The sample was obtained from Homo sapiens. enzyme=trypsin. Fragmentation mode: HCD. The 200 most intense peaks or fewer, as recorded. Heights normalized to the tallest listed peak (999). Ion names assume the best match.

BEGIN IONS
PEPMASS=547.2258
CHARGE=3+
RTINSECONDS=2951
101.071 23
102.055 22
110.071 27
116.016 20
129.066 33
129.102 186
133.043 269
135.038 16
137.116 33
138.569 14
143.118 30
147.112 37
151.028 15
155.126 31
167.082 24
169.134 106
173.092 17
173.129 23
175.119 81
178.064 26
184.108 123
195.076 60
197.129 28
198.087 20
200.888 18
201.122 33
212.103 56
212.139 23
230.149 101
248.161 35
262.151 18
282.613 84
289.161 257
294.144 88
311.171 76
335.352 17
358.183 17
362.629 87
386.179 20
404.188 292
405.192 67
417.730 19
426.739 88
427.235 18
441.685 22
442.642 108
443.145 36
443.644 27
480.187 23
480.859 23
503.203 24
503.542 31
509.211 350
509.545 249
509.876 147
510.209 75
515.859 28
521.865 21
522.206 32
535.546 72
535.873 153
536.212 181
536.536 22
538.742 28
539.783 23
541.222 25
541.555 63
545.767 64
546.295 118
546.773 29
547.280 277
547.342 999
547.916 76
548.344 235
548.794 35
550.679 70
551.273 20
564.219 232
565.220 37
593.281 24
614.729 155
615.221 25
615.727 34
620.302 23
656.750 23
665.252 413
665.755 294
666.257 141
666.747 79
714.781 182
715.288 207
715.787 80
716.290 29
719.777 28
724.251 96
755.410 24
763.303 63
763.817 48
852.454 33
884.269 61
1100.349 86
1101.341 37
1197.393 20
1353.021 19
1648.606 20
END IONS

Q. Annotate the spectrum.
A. 175.119 y(1)+ +R; 289.161 y(3)+ +GG; 404.188 y(4)+ +D; 564.219 y(5)+ +C[+57.0215]; 282.613 y(5)++; 724.251 y(6)+ +C[+57.0215]; 362.629 y(6)++; 884.269 y(7)+ +C[+57.0215]; 442.642 y(7)++; 1100.349 y(9)+ +SE; 550.679 y(9)++; 614.729 y(10)++ +K; 665.252 y(11)++ +T; 714.781 y(12)++ +V; 763.303 y(13)++ +P; 509.211 y(13)+++; 212.103 b(2)+ +NP; 311.171 b(3)+ +V; 386.179 y(4)-H2O+; 195.076 b(2)-NH3+; 294.144 b(3)-NH3+; 262.151 b(5)-NH3++; 184.108 a(2)+; 541.222 parent-H2O+++; 541.555 parent-NH3+++; 169.134 internal PV-CO; 173.129 internal VT-CO; 197.129 internal PV; 201.122 internal VT; 212.139 internal TK-H2O; 230.149 internal TK; 102.055 immonium E; 133.043 immonium C(cam); 405.192 y(4)+ 13C; 443.145 y(7)++ 13C; 443.644 y(7)++ 13C2; 509.545 y(13)+++ 13C; 509.876 y(13)+++ 13C2; 510.209 y(13)+++ 13C3; 565.220 y(5)+ 13C; 665.755 y(11)++ 13C; 666.257 y(11)++ 13C2; 715.288 y(12)++ 13C; 715.787 y(12)++ 13C2; 716.290 y(12)++ 13C3

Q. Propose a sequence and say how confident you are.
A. NPVTKSEC[+57.0215]C[+57.0215]C[+57.0215]DGGR
Chance of being right: 0.99